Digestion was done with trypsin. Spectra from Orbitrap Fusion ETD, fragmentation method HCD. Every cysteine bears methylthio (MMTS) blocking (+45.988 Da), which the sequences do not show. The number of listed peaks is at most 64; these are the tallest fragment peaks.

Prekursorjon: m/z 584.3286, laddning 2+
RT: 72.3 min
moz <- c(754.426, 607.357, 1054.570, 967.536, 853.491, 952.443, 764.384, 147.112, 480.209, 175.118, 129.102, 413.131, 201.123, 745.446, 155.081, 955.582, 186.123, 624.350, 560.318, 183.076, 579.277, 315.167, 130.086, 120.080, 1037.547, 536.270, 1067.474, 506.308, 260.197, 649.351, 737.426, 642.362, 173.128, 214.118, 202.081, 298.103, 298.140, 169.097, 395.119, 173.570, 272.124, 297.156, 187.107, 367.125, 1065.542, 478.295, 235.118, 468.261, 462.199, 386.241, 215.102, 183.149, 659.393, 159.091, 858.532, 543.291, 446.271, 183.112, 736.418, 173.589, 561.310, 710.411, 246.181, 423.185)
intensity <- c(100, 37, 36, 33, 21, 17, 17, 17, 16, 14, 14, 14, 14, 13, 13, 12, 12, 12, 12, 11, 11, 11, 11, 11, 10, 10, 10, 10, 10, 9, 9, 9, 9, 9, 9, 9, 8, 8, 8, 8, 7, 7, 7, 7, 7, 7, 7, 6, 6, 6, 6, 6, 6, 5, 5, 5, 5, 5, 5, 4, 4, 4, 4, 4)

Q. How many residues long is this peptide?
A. It has 10 residues.

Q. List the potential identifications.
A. ISNVFTFALR, probability 99%

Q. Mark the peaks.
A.
m/z 120.08: imm F
m/z 173.13: a2
m/z 175.12: y1
m/z 183.11: b2-H2O
m/z 186.12: int NV-CO
m/z 201.12: b2
m/z 202.08: int SN
m/z 214.12: int NV
m/z 297.16: b3-H2O
m/z 298.14: b3-NH3
m/z 315.17: b3
m/z 506.31: y4
m/z 543.29: b5-H2O
m/z 607.36: y5
m/z 736.42: y6-H2O
m/z 754.43: y6
m/z 853.49: y7
m/z 967.54: y8
m/z 1037.55: y9-NH3
m/z 1054.57: y9

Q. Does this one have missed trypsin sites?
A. No.

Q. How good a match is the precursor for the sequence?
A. Theoretical m/z 584.3297; mass error -1.8 ppm.